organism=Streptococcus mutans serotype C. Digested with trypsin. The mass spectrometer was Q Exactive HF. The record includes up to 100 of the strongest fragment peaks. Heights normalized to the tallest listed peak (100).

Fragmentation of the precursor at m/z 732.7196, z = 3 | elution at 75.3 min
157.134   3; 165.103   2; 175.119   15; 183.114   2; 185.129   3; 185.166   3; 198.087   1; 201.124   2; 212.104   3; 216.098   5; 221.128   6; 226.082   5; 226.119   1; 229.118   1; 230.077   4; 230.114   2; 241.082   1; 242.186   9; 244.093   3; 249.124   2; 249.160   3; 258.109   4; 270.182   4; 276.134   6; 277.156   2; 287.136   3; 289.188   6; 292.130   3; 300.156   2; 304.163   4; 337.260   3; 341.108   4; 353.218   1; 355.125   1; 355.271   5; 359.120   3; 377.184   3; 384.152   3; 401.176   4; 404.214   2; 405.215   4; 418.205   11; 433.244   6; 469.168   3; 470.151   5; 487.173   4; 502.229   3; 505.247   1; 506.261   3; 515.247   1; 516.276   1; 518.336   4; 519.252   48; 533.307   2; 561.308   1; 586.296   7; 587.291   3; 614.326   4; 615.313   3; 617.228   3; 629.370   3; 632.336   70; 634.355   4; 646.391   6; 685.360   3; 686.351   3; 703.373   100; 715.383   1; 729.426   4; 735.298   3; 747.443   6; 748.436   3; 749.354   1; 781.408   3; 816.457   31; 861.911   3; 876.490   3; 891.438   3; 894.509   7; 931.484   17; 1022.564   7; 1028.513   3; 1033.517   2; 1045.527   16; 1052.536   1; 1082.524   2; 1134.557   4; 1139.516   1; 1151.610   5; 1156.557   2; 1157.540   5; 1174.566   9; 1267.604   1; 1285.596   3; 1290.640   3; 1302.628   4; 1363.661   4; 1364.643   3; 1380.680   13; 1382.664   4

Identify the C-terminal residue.
It is arginine (R).

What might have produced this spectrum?
1. LKLYQTFQENDLALTNER (prob. 90%)

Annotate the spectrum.
703.373 = y(6), 632.336 = y(5), 519.252 = y(4), 816.457 = y(7), 931.484 = y(8), 1045.527 = y(9), 175.119 = y(1), 1380.680 = b(11), 418.205 = y(3), 1174.566 = y(10), 242.186 = b(2), 1022.564 = b(8), 894.509 = b(7), 646.391 = b(5), 221.128 = TF-CO internal, 747.443 = b(6), 276.134 = FQ internal, 355.271 = b(3), 1151.610 = b(9), 1157.540 = y(10)-NH3, 226.082 = EN-H2O internal, 216.098 = TN internal, 258.109 = QE internal, 1363.661 = b(11)-NH3, 401.176 = y(3)-NH3, 341.108 = END-H2O internal, 518.336 = b(4), 405.215 = LYQ internal, 1302.628 = y(11), 230.077 = ND internal, 304.163 = y(2), 729.426 = b(6)-H2O, 614.326 = y(5)-H2O, 615.313 = y(5)-NH3, 157.134 = LA-CO internal, 292.130 = YQ internal, 502.229 = y(4)-NH3, 876.490 = b(7)-H2O, 185.129 = LA internal, 287.136 = y(2)-NH3, 359.120 = END internal, 686.351 = y(6)-NH3, 1285.596 = y(11)-NH3, 249.160 = LY-CO internal, 685.360 = y(6)-H2O, 629.370 = b(5)-NH3, 244.093 = EN internal, 506.261 = LYQT internal, 337.260 = b(3)-H2O, 377.184 = QTF internal, 212.104 = QT-H2O internal, 230.114 = QT internal, 1033.517 = y(17)-NH3 2+, 300.156 = DLA internal, 249.124 = TF internal, 533.307 = KLYQ internal, 277.156 = LY internal, 1156.557 = y(10)-H2O, 201.124 = DL-CO internal, 198.087 = TN-H2O internal, 229.118 = DL internal

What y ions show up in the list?
y1, y2, y3, y4, y5, y6, y7, y8, y9, y10 and y11.

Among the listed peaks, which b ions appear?
b2, b3, b4, b5, b6, b7, b8, b9 and b11.